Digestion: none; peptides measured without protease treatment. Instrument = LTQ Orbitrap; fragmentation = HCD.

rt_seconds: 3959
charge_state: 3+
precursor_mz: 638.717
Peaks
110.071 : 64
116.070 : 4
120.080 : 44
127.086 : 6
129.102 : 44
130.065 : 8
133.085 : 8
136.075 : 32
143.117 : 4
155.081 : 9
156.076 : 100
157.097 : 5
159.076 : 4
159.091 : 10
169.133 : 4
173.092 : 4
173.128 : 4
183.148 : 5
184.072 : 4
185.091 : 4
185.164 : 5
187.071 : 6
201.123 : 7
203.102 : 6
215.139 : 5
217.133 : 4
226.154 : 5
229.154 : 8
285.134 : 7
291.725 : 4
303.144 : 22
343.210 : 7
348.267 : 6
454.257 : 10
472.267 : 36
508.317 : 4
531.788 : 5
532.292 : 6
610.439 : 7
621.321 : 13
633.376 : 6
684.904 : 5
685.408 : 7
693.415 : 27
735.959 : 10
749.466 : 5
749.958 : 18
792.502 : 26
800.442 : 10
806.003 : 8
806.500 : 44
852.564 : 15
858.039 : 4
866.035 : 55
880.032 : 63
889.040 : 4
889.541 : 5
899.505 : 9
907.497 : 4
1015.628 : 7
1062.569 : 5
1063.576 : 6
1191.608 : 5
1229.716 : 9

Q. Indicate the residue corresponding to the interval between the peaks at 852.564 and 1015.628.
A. The interval measures 163.064 and matches tyrosine (Y), residue mass 163.063.

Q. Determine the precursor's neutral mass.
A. In daltons, 1913.129, from (m/z − 1.00728) × 3.

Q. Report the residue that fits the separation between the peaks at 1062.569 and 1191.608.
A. The step is 129.039; glutamate (E) has residue mass 129.043 and matches it.

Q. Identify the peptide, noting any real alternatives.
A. LKRIVIEYVDRIIFH - 0.99

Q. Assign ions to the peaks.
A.
y1+ 156.076
y2+ 303.144
y5+ 685.408
y5++ 343.210
y6+ 800.442
y7+ 899.505
y8+ 1062.569
y8++ 531.788
y9+ 1191.608
b5+ 610.439
b7+ 852.564
b8+ 1015.628
b8++ 508.317
b10+ 1229.716
b11++ 693.415
b12++ 749.958
b13++ 806.500
b14++ 880.032
y2-H2O+ 285.134
b11-NH3++ 684.904
imm. H 110.071
imm. F 120.080
imm. Y 136.075
y8++ M+1 532.292
y8+ M+1 1063.576

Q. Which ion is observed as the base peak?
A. The peak at m/z 156.076 is y1+: the last residue (H), charge 1+.

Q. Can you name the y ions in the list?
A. y1, y2, y5, y6, y7, y8 and y9.

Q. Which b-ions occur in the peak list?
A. b5, b7, b8, b10, b11, b12, b13 and b14.